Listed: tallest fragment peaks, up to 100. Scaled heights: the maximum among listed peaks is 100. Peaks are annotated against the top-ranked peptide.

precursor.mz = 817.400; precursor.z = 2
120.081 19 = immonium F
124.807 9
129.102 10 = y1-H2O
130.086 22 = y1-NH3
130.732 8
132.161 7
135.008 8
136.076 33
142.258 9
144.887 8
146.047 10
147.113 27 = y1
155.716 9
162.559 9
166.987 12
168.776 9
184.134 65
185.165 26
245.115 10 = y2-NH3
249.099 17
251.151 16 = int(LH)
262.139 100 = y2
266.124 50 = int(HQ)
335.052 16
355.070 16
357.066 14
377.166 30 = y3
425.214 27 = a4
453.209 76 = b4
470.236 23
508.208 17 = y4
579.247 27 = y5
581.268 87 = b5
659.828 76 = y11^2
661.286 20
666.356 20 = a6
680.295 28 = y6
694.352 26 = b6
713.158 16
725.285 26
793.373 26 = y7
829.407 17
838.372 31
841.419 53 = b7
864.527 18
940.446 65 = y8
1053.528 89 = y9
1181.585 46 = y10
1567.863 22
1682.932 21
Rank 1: DSLHQLFLTAMDDK [99%]
Molecular formula: C71H112N18O24S
Share of listed intensity explained: 66%
Bond coverage: 11 of 13
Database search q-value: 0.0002
Taxon: Candidatus Thiodictyon
Observed mass: 1632.785 Da
Order not fixed by the main ion series: D1-L3

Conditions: The sample material stems from Candidatus Thiodictyon syntrophicum str. Cad16. Sample conditions: strain: Cad16T; genome: GCA_002813775.1; material: cells from in situ dialysis bag culture; medium: autotrophic Pfennig's medium II; setting: Lake Cadagno chemocline, in situ. Enzyme: trypsin. MS2 spectra: HCD, acquired on Q Exactive.